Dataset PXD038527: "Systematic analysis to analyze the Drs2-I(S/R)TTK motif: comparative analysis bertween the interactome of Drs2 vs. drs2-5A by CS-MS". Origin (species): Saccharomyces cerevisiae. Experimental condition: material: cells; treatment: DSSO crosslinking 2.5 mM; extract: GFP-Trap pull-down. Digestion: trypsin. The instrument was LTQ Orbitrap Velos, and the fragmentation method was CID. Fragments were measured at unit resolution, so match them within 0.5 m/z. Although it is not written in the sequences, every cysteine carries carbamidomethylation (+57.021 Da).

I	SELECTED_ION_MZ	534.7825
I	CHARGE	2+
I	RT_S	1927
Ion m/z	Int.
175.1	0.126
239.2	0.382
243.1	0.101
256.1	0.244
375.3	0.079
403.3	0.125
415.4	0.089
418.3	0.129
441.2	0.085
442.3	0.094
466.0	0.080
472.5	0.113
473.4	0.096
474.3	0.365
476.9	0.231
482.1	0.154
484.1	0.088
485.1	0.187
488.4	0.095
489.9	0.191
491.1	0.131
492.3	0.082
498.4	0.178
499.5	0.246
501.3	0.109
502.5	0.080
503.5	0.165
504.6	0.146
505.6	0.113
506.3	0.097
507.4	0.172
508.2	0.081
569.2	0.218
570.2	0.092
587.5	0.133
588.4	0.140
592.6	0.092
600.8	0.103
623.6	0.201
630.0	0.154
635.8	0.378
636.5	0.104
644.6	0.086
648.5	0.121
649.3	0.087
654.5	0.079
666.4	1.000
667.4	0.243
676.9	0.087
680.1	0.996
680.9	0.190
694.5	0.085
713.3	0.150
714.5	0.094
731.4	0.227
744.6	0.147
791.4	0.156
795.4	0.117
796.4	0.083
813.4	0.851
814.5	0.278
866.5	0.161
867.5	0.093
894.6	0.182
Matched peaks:
  175.1 y(1)
  569.2 y(5)
  666.4 y(6)
  813.4 y(7)
  256.1 b(2)
  403.3 b(3)
  587.5 b(5)
  644.6 b(6)
  731.4 b(7)
  894.6 b(8)
  239.2 b(2)-NH3
  713.3 b(7)-H2O
  375.3 a(3)
  570.2 y(5) isotope
  667.4 y(6) isotope
  814.5 y(7) isotope
Suggested sequence: VRFPSGSYR (confidence 99%)
PTMs: none; Calculated monoisotopic mass: 1067.5512 Da; Mass error: -0.7 ppm; Explained intensity: 37%; Cleavages seen: 7 of 8; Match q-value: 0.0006; From protein: Protein EMP47 (EMP47, P43555); Organism: Saccharomyces cerevisiae; Residues whose order the peaks leave open: V1-R2